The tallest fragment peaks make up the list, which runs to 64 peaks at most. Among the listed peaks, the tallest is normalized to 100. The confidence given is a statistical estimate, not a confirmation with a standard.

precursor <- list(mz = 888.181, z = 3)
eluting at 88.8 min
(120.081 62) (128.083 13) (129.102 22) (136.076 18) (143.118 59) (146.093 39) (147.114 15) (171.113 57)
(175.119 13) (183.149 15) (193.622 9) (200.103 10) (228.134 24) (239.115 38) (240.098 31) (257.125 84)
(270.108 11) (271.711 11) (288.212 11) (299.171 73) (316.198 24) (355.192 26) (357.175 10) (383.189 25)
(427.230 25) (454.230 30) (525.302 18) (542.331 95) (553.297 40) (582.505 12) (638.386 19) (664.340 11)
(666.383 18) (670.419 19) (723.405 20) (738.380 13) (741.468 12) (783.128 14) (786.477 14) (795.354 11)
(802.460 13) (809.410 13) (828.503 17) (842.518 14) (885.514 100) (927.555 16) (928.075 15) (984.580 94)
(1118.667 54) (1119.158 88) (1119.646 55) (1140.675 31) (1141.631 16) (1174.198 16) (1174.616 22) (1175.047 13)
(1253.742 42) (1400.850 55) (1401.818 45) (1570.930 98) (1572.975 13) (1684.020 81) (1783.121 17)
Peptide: AVQQPDGLAVLGIFLK[+27.9949]VGSAKPGLQK
Assignment confidence: fairly high, 90%
Close rivals: none close
Modifications: formylation on K16; Calculated monoisotopic mass: 2661.5218 Da; Share of listed intensity explained: 64%; Bonds covered: 16 of 25; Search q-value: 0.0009; From protein: Carbonic anhydrase 2 (CA2, P00918); Neutral mass: 2661.521 Da; Order taken from the database: A1-V2, P5-L8, A9-V10, G12-I13, P22-Q25
Ions assigned:
ion	m/z
y1	147.11
y5	542.33
y6	670.42
y7	741.47
y8	828.50
y9	885.51
y10	984.58
y11	1140.68
y12	1253.74
y13	1400.85
y15	1570.93
y16	1684.02
y16(2+)	842.52
y18(2+)	927.56
y22(2+)	1118.67
b2	171.11
b3	299.17
b4	427.23
b8	809.41
y1-H2O	129.10
y5-NH3	525.30
a2	143.12
internal VQ	228.13
internal QQ	257.13
internal PDG	270.11
internal DGLA	357.18
internal PDGLA	454.23
internal PDGLAV	553.30
imm. F	120.08

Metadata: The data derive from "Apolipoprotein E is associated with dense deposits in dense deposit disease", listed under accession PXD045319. The sample was taken from Homo sapiens. Conditions of this sample: material: laser-microdissected glomeruli (FFPE kidney biopsy). Peptides were generated by digestion with trypsin.